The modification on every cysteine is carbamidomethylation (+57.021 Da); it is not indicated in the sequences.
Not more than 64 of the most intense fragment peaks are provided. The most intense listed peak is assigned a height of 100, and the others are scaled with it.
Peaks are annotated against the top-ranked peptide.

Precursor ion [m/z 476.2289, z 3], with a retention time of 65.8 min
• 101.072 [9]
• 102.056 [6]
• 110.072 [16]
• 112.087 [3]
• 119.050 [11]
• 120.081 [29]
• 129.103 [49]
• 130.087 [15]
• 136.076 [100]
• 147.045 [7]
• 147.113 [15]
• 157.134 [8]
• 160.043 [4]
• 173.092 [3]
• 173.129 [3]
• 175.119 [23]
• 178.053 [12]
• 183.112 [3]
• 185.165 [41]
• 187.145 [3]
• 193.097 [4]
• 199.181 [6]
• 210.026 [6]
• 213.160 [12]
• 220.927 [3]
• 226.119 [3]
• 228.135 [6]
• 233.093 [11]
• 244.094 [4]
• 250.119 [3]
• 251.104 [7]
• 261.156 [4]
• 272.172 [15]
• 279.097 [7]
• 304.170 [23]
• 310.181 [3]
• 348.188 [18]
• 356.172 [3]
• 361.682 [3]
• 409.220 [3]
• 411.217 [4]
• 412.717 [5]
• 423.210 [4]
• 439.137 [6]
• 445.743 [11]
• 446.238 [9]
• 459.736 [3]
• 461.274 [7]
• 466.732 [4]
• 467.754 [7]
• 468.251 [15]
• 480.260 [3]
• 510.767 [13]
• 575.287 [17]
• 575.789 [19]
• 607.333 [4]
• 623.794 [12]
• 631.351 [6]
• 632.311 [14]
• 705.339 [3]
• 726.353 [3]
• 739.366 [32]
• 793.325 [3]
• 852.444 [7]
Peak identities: 175.119 is y1 +R, 607.333 is y4 +FRE, 304.170 is y4^2+, 361.682 is y5^2+ +D, 411.217 is y6^2+ +V, 510.767 is y8^2+ +AQ, 575.287 is y9^2+ +E, 632.311 is y10^2+ +N, 705.339 is y5-NH3, 466.732 is y7-NH3^2+, 623.794 is y10-NH3^2+, 250.119 is a2, 101.072 is immonium Q, 102.056 is immonium E, 112.087 is immonium R-NH3, 120.081 is immonium F, 136.076 is immonium Y, 575.789 is y9^2+ M+1
What it could be:
#1 YNEAQVDFRER [99%]
Formula: C61H91N19O21 | Calculated monoisotopic mass: 1425.6637 Da | Precursor error: +0.8 ppm | Bonds covered: 7 of 10 | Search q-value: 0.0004 | Measured neutral mass: 1425.665 Da

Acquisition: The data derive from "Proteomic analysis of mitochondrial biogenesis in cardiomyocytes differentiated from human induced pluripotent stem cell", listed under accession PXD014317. The study's record names Homo sapiens and Mus musculus. The sample: material: iPSC-derived cardiomyocytes; time: day 12 of differentiation; extract: mitochondria-enriched protein extract. The proteins underwent trypsin digestion. Note that the instrument was Q Exactive.